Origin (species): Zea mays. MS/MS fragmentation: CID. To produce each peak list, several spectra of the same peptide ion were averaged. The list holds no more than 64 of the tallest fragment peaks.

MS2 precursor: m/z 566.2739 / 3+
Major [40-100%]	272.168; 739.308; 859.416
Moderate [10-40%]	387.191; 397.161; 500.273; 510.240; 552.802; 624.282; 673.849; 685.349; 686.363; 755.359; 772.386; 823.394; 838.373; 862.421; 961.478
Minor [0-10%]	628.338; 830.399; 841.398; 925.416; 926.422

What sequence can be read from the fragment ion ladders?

The 3+ precursor at m/z 566.2739 corresponds to a neutral mass of 1695.800 Da.

In the y series, reading runs from the C-terminus and begins at water plus a proton (19.018):
y2 272.168: +253.150 = possibly P + R
y3 387.191: +115.023 = D
y4 500.273: +113.082 = L/I
y5 628.338: +128.065 = Q
y6 685.349: +57.011 = G
y7 772.386: +87.037 = S
y8 859.416: +87.030 = S
Gap from the last y ion to MH+: 837.39 = unidentified residues

b series, N-terminal end first, starting from the mass of a proton (1.007):
b 397.161: +396.154 = unidentified residues
b 510.240: +113.079 = L/I
b 624.282: +114.042 = N
b 739.308: +115.026 = D
b 838.373: +99.065 = V
b 925.416: +87.043 = S

Reading, N- to C-terminus: <396.154>LNDVSSGQLD<253.150> (unresolved stretches are given as masses). Read L as L or I.

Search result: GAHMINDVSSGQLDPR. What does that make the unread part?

Gap 396.154 -> GAHM (396.158)
Gap 253.150 -> PR (253.154)
The whole peptide comes to 1695.800 Da, against 1695.800 measured.

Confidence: secure, 99%
Annotation: 272.17: y2; 387.19: y3; 397.16: b4; 500.27: y4; 510.24: b5; 624.28: b6; 628.34: y5; 685.35: y6; 686.36: y6 M+1; 739.31: b7; 755.36: y7-17; 772.39: y7; 838.37: b8; 841.40: y8-18; 859.42: y8; 925.42: b9; 926.42: b9 M+1